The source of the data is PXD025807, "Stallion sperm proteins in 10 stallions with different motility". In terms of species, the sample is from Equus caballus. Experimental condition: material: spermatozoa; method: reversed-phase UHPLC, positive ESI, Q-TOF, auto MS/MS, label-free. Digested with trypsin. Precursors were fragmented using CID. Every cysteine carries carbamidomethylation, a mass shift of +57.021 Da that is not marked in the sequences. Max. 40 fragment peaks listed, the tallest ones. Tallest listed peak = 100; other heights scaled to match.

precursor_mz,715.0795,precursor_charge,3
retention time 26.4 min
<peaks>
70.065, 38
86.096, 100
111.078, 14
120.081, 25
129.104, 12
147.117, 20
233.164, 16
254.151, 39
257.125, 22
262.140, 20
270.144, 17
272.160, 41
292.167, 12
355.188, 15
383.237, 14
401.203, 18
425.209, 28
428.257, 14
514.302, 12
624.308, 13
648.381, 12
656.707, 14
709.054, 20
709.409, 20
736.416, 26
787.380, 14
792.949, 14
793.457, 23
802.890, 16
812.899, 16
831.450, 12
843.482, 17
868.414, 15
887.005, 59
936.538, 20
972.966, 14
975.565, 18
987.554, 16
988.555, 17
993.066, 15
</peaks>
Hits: {"GTLVSTLQEVKPTTFLGVPR": "90%"}
Mass error: +5.5 ppm
Cleavages seen: 9 of 19
Organism: Equus caballus
Fragment assignments: imm. P (70.065), imm. L/I (86.096), imm. F (120.081), b3-H2O (254.151), b3 (272.160), y4 (428.257), parent-NH3+++ (709.409), y13++ (736.416), y14++ (792.949), y14++ iso1 (793.457), y15++ (843.482), b17++ (887.005), b18++ (936.538), y9 (987.554), y9 iso1 (988.555), y18++ (993.066)